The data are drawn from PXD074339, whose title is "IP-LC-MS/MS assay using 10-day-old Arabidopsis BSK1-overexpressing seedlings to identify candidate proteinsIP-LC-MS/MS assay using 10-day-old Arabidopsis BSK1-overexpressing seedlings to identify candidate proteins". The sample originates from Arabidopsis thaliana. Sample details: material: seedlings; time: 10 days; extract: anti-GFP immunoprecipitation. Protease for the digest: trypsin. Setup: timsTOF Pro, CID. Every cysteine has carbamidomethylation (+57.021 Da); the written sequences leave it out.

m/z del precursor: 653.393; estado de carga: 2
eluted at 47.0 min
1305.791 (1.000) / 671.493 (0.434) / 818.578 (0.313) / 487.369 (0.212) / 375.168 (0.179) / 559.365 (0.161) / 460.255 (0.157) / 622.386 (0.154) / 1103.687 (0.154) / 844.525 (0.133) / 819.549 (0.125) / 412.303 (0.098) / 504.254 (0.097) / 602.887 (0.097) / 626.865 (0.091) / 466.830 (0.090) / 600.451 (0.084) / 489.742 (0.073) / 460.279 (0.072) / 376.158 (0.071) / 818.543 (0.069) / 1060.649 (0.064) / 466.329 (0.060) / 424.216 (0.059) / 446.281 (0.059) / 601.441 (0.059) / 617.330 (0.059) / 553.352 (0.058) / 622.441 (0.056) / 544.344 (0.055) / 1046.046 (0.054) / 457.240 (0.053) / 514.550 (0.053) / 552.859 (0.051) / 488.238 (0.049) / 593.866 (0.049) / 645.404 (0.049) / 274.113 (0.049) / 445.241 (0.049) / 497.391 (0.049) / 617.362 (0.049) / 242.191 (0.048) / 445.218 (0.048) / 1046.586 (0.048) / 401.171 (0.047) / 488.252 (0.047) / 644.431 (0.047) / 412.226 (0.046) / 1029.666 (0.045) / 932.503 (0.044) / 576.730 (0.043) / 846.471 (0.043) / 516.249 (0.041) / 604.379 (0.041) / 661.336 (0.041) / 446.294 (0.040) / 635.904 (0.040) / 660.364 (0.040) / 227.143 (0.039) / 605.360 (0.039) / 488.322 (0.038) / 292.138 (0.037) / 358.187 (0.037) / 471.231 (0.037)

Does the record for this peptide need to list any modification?
No modifications to list.

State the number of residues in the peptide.
Residues: 12.

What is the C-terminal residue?
The residue is lysine (K).

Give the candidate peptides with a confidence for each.
TTGDLFAIKVLK
Assignment confidence: 99%

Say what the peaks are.
precursor (1305.791) | y6 (671.493) | y4 (487.369) | y10 (1103.687) | y5 (600.451) | y7 (818.543) | y8^2 (466.329) | b5 (488.238) | y11-18^2 (593.866) | b10 (1046.586)

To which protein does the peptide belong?
Probable serine/threonine protein kinase IREH1 (IREH1, F4J6F6), residues 903 to 914 (other genes whose proteins hold it: 1).

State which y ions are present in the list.
y4, y5, y6, y7, y8 and y10.

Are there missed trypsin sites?
1: after K9.

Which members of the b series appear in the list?
b5 and b10.